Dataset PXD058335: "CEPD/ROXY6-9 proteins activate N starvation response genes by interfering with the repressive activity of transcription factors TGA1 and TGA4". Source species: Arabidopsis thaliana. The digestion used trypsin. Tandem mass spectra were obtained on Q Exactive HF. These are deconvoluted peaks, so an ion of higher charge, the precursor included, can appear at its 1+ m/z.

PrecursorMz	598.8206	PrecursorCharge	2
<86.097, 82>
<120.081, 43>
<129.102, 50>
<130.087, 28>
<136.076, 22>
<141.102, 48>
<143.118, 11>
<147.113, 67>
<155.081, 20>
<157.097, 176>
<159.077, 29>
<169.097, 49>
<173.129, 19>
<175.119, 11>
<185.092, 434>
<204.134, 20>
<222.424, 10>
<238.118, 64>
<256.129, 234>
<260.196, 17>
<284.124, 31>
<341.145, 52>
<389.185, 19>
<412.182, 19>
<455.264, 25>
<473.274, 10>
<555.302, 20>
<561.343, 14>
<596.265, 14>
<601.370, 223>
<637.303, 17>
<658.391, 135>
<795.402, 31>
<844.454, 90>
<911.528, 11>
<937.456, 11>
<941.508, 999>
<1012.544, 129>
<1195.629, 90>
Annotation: {"y1": 147.113, "y2": 260.196, "y5": 601.370, "y7": 844.454, "y8": 941.508, "y9": 1012.544, "y10^2": 555.302, "b2": 185.092, "b3": 256.129, "b6": 596.265, "y1-H2O": 129.102, "y1-NH3": 130.087, "b3-H2O": 238.118, "a2": 157.097, "internal PA-CO": 141.102, "internal PG": 155.081, "internal PA": 169.097, "internal E[Carbamidomethyl]P": 284.124, "internal PGE[Carbamidomethyl]": 341.145, "internal APGE[Carbamidomethyl]": 412.182, "internal PPFI": 455.264, "immonium L/I": 86.097, "immonium F": 120.081}
Possible sequences: {"SPAPGE[Carbamidomethyl]PPFIK": "70%"}